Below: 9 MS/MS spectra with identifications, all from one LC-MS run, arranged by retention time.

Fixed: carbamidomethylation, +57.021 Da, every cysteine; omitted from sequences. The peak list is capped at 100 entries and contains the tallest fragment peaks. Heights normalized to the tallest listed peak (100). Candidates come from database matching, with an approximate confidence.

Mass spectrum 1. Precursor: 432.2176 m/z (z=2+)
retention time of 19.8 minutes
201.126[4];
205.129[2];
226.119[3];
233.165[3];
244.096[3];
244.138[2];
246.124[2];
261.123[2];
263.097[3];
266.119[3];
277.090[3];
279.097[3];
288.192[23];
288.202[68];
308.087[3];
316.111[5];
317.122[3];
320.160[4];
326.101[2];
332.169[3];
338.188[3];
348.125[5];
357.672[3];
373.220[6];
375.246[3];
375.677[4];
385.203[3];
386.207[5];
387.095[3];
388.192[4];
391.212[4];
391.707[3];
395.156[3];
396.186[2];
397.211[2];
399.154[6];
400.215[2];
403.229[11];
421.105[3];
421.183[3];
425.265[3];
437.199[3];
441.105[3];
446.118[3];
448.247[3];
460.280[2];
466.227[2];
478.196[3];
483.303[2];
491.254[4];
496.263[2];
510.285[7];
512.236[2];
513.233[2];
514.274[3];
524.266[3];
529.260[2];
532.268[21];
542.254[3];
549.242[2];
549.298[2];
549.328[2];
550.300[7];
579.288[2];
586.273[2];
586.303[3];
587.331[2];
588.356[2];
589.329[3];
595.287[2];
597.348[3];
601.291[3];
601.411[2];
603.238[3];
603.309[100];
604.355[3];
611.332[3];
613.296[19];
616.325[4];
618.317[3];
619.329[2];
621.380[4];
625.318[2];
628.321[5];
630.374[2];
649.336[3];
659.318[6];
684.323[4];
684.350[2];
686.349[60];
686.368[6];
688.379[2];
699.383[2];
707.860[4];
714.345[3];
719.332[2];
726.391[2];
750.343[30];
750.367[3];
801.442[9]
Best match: LM(ox)AEDIR
Confidence in the match: 99%
Bonds covered: 5 of 6
Matched peaks: 603.309 (y5+) | 288.202 (y2+) | 686.349 (y6-CH4SO+) | 750.343 (y6+) | 532.268 (y4+) | 403.229 (y3+) | 386.207 (y3-NH3+) | 316.111 (int. AED) | 375.677 (y6++) | 332.169 (b3+) | 586.273 (y5-NH3+) | 261.123 (b2+) | 512.236 (b5-CH4SO+) | 400.215 (parent-CH4SO++) | 625.318 (b6-CH4SO+)

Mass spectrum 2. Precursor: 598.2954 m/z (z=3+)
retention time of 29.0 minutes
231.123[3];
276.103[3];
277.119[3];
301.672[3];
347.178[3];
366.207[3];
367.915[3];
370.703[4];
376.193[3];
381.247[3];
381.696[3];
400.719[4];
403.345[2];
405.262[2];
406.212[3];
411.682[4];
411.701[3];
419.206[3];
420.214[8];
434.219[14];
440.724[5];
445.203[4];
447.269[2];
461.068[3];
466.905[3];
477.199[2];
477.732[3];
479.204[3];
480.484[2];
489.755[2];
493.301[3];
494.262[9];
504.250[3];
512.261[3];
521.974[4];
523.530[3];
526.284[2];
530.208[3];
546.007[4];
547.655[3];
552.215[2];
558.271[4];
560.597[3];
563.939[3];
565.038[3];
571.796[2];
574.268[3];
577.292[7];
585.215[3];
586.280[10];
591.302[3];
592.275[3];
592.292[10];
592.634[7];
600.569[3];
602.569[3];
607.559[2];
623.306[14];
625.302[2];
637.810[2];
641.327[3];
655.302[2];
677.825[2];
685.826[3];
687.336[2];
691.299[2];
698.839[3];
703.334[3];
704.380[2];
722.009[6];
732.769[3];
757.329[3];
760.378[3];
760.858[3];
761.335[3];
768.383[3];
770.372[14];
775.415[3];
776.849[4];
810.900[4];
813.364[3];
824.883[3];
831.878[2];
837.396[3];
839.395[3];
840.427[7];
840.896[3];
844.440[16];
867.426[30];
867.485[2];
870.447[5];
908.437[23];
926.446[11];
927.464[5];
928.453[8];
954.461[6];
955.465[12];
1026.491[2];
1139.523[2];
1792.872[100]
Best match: IKHM(ox)QGGASPFEAFEK
Confidence in the match: 98%
Bonds covered: 10 of 15
Matched peaks: 1792.872 (parent+) | 867.426 (y7+) | 908.437 (b9-H2O+) | 770.372 (y6+) | 434.219 (y7++) | 623.306 (y5+) | 926.446 (b9+) | 592.292 (parent-H2O+++) | 494.262 (y4+) | 420.214 (b8++) | 954.461 (y8+) | 768.383 (b7+) | 512.261 (b10++) | 560.597 (y15+++) | 592.275 (int. PFEAF) | 685.826 (b13++) | 347.178 (b6-H2O++) | 504.250 (y9-H2O++) | 411.701 (b8-NH3++) | 477.732 (y8++) | 477.199 (int. EAFE) | 1139.523 (y11+) | 526.284 (b4+) | 625.302 (y12-H2O++) | 831.878 (y15-NH3++)

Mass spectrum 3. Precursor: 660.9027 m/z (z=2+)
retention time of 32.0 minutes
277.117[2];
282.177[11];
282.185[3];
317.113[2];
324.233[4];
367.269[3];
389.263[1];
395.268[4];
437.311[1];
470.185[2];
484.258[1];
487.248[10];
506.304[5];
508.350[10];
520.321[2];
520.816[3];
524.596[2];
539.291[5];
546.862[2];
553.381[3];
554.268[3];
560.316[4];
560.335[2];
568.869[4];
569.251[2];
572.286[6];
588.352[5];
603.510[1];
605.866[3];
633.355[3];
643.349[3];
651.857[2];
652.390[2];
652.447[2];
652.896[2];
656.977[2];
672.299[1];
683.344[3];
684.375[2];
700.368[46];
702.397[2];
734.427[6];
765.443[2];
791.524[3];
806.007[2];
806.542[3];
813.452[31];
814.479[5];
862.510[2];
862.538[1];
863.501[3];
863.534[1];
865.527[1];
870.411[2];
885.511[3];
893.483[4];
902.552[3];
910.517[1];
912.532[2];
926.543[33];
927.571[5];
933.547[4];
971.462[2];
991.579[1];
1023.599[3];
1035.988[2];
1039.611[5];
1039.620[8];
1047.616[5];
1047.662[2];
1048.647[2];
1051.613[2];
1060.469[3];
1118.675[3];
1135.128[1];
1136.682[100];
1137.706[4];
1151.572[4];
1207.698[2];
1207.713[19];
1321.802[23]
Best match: IAPLIIGRPDQK
Confidence in the match: 98%
Bonds covered: 8 of 11
Matched peaks: 1136.682 (y10+) | 700.368 (y6+) | 926.543 (y8+) | 813.452 (y7+) | 1207.713 (y11+) | 508.350 (b5+) | 487.248 (y4+) | 1039.620 (y9+) | 395.268 (b4+) | 282.185 (b3+) | 367.269 (a4+) | 1118.675 (y10-H2O+) | 643.349 (y5+) | 683.344 (y6-NH3+) | 652.896 (parent-NH3++ M+1) | 652.390 (parent-NH3++) | 520.321 (y9++) | 560.335 (y10-NH3++) | 437.311 (int. PLII)

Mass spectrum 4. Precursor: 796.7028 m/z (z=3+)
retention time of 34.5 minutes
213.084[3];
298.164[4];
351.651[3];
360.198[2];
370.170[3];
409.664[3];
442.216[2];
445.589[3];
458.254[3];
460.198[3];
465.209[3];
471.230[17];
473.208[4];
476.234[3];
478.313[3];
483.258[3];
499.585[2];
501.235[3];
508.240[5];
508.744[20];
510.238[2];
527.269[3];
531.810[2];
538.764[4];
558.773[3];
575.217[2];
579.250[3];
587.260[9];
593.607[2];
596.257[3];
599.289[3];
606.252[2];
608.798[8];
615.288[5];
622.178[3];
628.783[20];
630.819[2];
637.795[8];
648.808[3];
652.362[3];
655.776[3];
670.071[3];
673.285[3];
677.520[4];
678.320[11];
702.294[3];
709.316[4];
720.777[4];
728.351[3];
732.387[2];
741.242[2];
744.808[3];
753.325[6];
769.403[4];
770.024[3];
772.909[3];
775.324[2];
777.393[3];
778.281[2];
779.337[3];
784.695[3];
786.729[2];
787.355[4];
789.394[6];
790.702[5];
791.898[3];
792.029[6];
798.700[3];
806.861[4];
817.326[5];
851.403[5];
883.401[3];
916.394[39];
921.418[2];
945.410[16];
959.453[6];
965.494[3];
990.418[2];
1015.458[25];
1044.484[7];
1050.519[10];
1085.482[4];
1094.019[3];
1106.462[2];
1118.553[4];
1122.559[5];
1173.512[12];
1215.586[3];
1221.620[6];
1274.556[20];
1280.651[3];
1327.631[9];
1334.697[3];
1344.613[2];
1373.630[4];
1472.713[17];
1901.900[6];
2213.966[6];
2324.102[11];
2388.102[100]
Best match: GREQPFDDVETVVVDNM(ox)HER
Confidence in the match: 99%
Bonds covered: 10 of 19
Matched peaks: 916.394 (y7+) | 1015.458 (y8+) | 1274.556 (b11+) | 628.783 (b11-H2O++) | 471.230 (b4+) | 1472.713 (b13+) | 945.410 (b8+) | 1173.512 (b10+) | 678.320 (b12-H2O++) | 587.260 (b10++) | 637.795 (b11++) | 1044.484 (b9+) | 2213.966 (b19+) | 959.453 (y16++) | 753.325 (y6-CH4SO+) | 790.702 (parent-H2O+++) | 817.326 (y6+) | 508.240 (y8++) | 1373.630 (b12+) | 473.208 (b8++) | 728.351 (b13-NH3++) | 777.393 (b14-H2O++) | 1215.586 (y10+) | 351.651 (y5++) | 476.234 (y8-CH4SO++) | 599.289 (y10-H2O++) | 702.294 (y5+) | 1344.613 (y11+)

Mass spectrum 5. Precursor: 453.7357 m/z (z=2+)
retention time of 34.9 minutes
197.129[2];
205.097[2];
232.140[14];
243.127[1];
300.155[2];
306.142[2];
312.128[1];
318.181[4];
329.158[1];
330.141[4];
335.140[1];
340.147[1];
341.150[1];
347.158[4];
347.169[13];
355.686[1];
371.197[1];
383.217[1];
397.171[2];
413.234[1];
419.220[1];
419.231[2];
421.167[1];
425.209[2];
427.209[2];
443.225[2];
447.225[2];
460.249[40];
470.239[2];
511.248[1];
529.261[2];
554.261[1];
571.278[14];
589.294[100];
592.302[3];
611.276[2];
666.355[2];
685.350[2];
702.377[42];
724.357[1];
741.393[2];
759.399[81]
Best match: FGLELDGR
Confidence in the match: 99%
Bonds covered: 6 of 7
Matched peaks: 589.294 (y5+) | 759.399 (y7+) | 702.377 (y6+) | 460.249 (y4+) | 232.140 (y2+) | 571.278 (y5-H2O+) | 347.169 (y3+) | 318.181 (b3+) | 330.141 (y3-NH3+) | 419.231 (a4+) | 443.225 (y4-NH3+) | 741.393 (y7-H2O+) | 447.225 (b4+) | 205.097 (b2+) | 300.155 (int. GLE) | 685.350 (y6-NH3+) | 329.158 (y3-H2O+) | 371.197 (y7-H2O++)

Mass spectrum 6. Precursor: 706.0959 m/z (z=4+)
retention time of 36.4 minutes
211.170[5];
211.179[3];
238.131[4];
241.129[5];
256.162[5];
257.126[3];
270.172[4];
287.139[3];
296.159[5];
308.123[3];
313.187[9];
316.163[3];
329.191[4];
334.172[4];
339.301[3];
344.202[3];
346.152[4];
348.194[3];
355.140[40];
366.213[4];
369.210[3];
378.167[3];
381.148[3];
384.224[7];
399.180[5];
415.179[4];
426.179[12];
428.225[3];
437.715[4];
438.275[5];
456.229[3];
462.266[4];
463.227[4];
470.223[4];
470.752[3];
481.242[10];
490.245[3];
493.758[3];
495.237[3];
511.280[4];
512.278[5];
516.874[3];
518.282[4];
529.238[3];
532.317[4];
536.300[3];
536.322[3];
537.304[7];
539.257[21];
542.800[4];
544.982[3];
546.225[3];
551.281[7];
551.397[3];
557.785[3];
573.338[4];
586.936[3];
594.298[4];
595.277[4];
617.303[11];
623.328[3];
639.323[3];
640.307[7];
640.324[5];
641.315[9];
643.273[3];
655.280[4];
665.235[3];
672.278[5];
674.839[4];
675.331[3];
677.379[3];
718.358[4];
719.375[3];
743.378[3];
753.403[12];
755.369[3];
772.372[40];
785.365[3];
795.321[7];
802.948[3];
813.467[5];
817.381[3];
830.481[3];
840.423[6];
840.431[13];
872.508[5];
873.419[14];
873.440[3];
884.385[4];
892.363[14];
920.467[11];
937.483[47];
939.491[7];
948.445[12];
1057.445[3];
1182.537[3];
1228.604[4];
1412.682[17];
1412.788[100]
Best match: QALAVAYLPKDEDSYGYPSLEGAHAR
Confidence in the match: 90%
Bonds covered: 8 of 25
Matched peaks: 937.483 (y9+) | 840.431 (y8+) | 753.403 (y7+) | 920.467 (y9-NH3+) | 313.187 (b3+) | 384.224 (b4+) | 537.304 (b6-NH3+) | 640.324 (y6+) | 296.159 (b3-NH3+) | 813.467 (b8-NH3+) | 366.213 (b4-H2O+) | 511.280 (y5+) | 830.481 (b8+) | 817.381 (y15-H2O++) | 536.322 (b6-H2O+)

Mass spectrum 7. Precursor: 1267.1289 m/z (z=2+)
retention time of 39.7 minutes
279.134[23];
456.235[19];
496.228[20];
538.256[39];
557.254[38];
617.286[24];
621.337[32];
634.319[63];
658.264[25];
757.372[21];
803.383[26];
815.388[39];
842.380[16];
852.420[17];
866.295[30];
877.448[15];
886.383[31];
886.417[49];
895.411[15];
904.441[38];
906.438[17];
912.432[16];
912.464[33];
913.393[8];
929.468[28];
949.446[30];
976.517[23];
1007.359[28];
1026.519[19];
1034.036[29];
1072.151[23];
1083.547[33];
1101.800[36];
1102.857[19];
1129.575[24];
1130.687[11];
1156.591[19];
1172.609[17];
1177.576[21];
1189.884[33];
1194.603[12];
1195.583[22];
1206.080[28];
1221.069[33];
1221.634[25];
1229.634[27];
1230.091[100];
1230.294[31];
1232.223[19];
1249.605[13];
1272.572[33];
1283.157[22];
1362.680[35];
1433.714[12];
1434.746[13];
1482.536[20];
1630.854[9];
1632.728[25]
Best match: AASELETTTPVAPAPGQPPPDNLPY
Confidence in the match: 90%
Bonds covered: 8 of 24
Matched peaks: 886.417 (b9-H2O+) | 815.388 (y7+) | 904.441 (b9+) | 1362.680 (y13+) | 803.383 (b8+) | 279.134 (y2+) | 1177.576 (y11-NH3+) | 912.432 (y8+) | 895.411 (y8-NH3+) | 1194.603 (y11+) | 1433.714 (y14+)

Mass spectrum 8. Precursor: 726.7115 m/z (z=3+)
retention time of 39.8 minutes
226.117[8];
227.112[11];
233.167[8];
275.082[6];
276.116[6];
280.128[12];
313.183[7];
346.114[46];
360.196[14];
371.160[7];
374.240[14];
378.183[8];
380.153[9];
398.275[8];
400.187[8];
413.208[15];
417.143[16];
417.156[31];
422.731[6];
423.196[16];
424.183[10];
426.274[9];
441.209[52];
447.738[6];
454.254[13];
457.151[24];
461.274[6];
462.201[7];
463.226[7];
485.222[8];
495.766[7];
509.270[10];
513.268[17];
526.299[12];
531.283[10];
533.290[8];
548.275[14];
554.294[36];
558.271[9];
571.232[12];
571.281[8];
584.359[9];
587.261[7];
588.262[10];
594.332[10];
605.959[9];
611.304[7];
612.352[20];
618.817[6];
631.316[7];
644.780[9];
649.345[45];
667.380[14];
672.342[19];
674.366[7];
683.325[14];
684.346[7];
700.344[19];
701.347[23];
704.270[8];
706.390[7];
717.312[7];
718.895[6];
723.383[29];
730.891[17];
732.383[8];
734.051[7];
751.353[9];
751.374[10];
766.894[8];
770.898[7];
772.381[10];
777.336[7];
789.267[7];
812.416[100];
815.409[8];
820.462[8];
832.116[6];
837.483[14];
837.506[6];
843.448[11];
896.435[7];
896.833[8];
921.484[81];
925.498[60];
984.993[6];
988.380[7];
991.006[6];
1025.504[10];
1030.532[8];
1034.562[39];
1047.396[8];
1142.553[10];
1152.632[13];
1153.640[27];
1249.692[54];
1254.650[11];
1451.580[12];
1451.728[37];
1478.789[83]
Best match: NCAALGIPAGTNIIYTSSVAGK
Confidence in the match: 99%
Bonds covered: 11 of 21
Matched peaks: 812.416 (y8+) | 1478.789 (y15+) | 925.498 (y9+) | 441.209 (int. PAGTN) | 346.114 (b3+) | 649.345 (y7+) | 554.294 (int. PAGTNI) | 417.156 (b4+) | 700.344 (b7+) | 730.891 (y15-H2O++) | 374.240 (y4+) | 683.325 (b7-NH3+) | 454.254 (y9-H2O++) | 1152.632 (y11+) | 531.283 (y6-NH3+) | 226.117 (int. PAG) | 587.261 (b6+) | 461.274 (y5+) | 275.082 (b2+)

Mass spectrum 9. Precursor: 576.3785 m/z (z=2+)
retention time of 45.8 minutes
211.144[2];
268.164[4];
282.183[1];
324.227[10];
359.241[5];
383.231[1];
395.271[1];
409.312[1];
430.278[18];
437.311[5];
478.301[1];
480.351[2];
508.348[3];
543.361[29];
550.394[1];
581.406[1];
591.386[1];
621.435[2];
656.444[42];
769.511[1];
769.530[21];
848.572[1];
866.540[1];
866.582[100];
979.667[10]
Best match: ATLPLLLAIAR
Confidence in the match: 99%
Bonds covered: 7 of 10
Matched peaks: 866.582 (y8+) | 656.444 (y6+) | 543.361 (y5+) | 769.530 (y7+) | 430.278 (y4+) | 979.667 (y9+) | 324.227 (int. LPL) | 437.311 (int. LPLL) | 359.241 (y3+) | 268.164 (b3-H2O+) | 508.348 (int. PLLLA) | 211.144 (int. LP) | 621.435 (int. PLLLAI) | 383.231 (b4+) | 591.386 (b6-H2O+) | 478.301 (b5-H2O+)

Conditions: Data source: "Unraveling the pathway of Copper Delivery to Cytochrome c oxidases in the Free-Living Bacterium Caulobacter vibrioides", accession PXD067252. The biological source of the sample is Caulobacter vibrioides NA1000. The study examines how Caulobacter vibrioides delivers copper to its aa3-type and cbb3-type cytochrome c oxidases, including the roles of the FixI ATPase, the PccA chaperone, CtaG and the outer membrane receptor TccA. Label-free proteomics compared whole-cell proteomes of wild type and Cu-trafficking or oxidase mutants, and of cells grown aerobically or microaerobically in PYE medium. Sample details: strain: NA1000; material: whole cells. Protein digestion was performed with trypsin. Note that the instrument was timsTOF Pro.